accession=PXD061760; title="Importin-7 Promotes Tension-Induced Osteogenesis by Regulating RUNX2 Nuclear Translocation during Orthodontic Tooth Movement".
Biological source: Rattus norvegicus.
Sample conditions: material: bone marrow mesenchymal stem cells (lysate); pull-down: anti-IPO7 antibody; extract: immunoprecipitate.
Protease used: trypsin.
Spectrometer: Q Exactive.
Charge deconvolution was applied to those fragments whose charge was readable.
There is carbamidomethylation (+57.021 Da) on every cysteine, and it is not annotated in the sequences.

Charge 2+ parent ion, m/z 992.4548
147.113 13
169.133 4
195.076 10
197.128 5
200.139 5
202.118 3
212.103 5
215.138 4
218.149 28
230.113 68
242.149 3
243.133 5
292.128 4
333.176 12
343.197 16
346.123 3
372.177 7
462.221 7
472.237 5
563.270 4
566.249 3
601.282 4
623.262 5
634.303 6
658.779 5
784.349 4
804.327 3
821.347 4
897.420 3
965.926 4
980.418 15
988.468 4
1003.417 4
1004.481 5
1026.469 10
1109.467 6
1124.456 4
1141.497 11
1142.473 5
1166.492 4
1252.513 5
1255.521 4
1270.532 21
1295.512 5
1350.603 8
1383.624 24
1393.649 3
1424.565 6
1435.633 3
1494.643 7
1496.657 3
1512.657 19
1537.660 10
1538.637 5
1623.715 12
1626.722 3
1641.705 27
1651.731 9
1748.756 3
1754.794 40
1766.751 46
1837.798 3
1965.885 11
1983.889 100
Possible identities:
  TQLEELEDELQATEDAK and a sodium ion in place of a proton (+21.982 Da), position not fixed by the fragments (90%)
Observed mass: 1982.895 Da
Assignments: 147.113 is y1, 218.149 is y2, 333.176 is y3, 462.221 is y4, 563.270 is y5, 634.303 is y6, 1004.481 is y9, 1141.497 is y10, 1270.532 is y11, 1383.624 is y12, 1512.657 is y13, 1641.705 is y14, 1754.794 is y15, 230.113 is b2, 343.197 is b3, 472.237 is b4, 601.282 is b5, 980.418 is b8, 1109.467 is b9, 1350.603 is b11, 1651.731 is b14, 1766.751 is b15, 1837.798 is b16, 200.139 is y2-H2O, 1494.643 is y13-H2O, 1623.715 is y14-H2O, 212.103 is b2-H2O, 1748.756 is b15-H2O, 202.118 is a2, 1983.889 is parent, 215.138 is internal LE-CO, 242.149 is internal QL, 243.133 is internal LE, 346.123 is internal TED, 372.177 is internal LEE